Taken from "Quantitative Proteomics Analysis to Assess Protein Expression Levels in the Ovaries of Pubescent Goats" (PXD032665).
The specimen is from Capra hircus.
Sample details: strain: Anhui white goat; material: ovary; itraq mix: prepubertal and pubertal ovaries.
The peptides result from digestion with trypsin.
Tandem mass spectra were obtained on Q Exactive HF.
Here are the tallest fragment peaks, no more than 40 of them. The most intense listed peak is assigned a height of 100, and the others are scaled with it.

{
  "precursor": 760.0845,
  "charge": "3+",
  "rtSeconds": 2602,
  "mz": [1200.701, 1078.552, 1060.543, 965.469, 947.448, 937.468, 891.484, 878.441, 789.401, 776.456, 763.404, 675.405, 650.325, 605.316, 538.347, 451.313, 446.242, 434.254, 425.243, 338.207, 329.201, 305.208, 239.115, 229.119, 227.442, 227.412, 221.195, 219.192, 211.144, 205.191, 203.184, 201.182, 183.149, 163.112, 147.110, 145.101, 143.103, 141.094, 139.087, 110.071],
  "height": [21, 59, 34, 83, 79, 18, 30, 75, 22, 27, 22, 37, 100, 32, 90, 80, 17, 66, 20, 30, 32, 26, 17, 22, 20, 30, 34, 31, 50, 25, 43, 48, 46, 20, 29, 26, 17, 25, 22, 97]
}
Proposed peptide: (+304.21)-ETN(+0.98)LDSLPLVDTHSK(+304.21)
How sure: confident, 98%
Modifications: an iTRAQ 8-plex tag on the N-terminus, deamidation on N3 and an iTRAQ 8-plex tag on K15
Bonds covered: 11 of 14
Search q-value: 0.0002
Taxon: Capra hircus
Observed mass: 2277.232 Da
What each peak is: 650.325 = b3; 110.071 = imm H; 538.347 = y2; 965.469 = b6; 451.313 = y1; 947.448 = b6-H2O; 878.441 = b5; 434.254 = b1; 1078.552 = b7; 211.144 = int LP; 183.149 = int LP-CO; 675.405 = y3; 1060.543 = b7-H2O; 329.201 = y3-H2O^2; 891.484 = y5; 338.207 = y3^2; 776.456 = y4; 763.404 = b4; 229.119 = int N(+0.98)L; 1200.701 = y8; 937.468 = a6; 446.242 = y5^2